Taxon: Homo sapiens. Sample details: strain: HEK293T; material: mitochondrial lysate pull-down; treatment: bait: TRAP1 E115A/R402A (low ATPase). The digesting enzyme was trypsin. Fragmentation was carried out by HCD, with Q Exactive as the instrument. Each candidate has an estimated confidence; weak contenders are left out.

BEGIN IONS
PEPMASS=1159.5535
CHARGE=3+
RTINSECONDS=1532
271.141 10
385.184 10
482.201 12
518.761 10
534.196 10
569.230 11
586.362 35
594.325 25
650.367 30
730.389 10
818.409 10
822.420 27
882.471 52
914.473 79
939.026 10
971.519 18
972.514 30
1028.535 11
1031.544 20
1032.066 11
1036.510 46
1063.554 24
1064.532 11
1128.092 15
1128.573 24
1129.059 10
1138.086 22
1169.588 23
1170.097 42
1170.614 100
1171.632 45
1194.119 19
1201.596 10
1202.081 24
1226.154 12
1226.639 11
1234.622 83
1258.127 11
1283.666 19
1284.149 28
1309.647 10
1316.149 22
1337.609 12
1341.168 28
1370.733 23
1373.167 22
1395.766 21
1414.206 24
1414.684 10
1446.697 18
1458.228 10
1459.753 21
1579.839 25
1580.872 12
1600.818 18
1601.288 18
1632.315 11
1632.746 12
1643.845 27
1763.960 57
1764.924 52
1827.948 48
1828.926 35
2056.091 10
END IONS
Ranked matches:
1) NVGNNSFNDIM(ox)EANLPSPSPKPTPSSDM(ox)TVRK | fairly high
Formula: C145H234N42O53S2
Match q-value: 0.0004
Source protein: Arf-GAP with SH3 domain, ANK repeat and PH domain-containing protein 1 (ASAP1, Q9ULH1)
Species: Homo sapiens
Observed mass: 3475.639 Da
Peak identities:
  271.141 b3+
  385.184 b4+
  482.201 b5-NH3+
  518.761 y9++
  569.230 b6-NH3+
  594.325 internal PSPSPK
  650.367 y5+
  730.389 y13++
  822.420 y15++
  882.471 y17-CH4SO++
  914.473 y17++
  972.514 y9-CH4SO+
  1036.510 y9+
  1063.554 y20++
  1128.092 y21++
  1169.588 y22-CH4SO++
  1170.097 y22-CH4SO++ isotope
  1170.614 y11-CH4SO+
  1201.596 y22++
  1234.622 y11+
  1258.127 y23++
  1395.766 y13-CH4SO+
  1459.753 y13+
  1643.845 y15+
  1827.948 y17+